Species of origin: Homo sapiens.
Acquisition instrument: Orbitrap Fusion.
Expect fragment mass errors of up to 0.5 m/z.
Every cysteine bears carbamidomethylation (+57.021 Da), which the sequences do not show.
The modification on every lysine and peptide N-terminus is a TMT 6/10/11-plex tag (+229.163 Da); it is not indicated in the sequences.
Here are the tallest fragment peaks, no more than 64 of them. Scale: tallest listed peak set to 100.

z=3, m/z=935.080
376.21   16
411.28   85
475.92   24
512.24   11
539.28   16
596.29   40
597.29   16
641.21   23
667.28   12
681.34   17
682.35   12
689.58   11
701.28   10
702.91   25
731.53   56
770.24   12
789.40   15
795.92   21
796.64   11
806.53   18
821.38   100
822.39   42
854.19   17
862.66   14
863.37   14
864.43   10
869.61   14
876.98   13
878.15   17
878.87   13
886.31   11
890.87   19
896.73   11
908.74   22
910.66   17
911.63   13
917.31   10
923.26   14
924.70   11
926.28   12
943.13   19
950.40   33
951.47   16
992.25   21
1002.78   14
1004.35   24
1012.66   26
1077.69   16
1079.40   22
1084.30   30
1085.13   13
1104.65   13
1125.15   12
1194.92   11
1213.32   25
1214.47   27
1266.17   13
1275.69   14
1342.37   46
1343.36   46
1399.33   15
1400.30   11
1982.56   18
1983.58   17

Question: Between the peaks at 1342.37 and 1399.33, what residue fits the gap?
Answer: The distance between the peaks is 56.96, which fits the residue mass of glycine (G), 57.02.

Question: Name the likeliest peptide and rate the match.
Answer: {"DEEGES(+79.97)GAEEGPDLEEPGAGYK": "secure, 99%"}

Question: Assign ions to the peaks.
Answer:
376.21,y1
411.28,y6²⁺
475.92,y7²⁺
539.28,y2
596.29,y3
597.29,y3+i
667.28,y4
702.91,y11²⁺
731.53,y12²⁺
795.92,y13²⁺
806.53,b13²⁺
821.38,y6
822.39,y6+i
862.66,b14²⁺
878.15,b15-H3PO4²⁺
924.70,y16²⁺
943.13,b16-H3PO4²⁺
950.40,y7
951.47,y7+i
992.25,b16²⁺
1079.40,y8
1084.30,b8
1085.13,b8+i
1104.65,b19²⁺
1213.32,b9
1214.47,b21²⁺
1342.37,b10
1343.36,b10+i
1399.33,b11
1400.30,b11+i
1982.56,b16
1983.58,b16+i

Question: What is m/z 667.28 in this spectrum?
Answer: m/z 667.28 is labelled y4, which refers to the last 4 residues (AGYK), charge 1+.

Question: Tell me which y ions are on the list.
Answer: y1, y2, y3, y4, y6, y7, y8, y11, y12, y13 and y16.